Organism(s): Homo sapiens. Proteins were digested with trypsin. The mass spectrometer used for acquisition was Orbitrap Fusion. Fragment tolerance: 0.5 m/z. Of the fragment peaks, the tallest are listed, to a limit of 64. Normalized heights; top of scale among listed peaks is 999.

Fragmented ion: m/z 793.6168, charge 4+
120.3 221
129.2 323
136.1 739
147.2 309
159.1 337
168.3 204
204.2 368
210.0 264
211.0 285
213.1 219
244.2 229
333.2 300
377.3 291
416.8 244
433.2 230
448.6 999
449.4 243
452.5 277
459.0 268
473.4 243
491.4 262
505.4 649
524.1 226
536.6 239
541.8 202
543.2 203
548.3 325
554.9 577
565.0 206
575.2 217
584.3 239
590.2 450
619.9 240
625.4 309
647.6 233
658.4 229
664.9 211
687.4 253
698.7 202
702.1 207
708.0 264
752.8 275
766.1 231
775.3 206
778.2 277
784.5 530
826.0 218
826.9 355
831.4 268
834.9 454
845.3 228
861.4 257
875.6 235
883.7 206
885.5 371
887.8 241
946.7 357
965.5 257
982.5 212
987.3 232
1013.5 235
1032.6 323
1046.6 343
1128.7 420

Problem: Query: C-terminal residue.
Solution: Lysine, symbol K.

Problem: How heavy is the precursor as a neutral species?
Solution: Using (m/z − 1.00728) × 4, the mass is 3170.438 Da.

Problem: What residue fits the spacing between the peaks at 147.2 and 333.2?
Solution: A residue mass of 186.1, that of tryptophan (W), matches the observed gap of 186.0.

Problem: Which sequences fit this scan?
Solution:
1. HFDM[+15.9949]PHDIVASEDGTVYIGDAHTNTVWK, firm, 98%

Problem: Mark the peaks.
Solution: 120.3 = immonium F, 129.2 = y1-H2O, 136.1 = immonium Y, 147.2 = y1, 159.1 = immonium W, 333.2 = y2, 448.6 = b7^2, 505.4 = b8^2, 536.6 = y9^2, 554.9 = b9^2 or y15^3, 565.0 = y10^2, 590.2 = b16^3 or b10^2, 698.7 = b12^2, 784.5 = b14^2, 826.0 = b15-H2O^2, 831.4 = y15^2, 834.9 = b15^2, 875.6 = b16-H2O^2, 885.5 = y7, 1013.5 = b18-H2O^2, 1032.6 = y19^2, 1128.7 = y10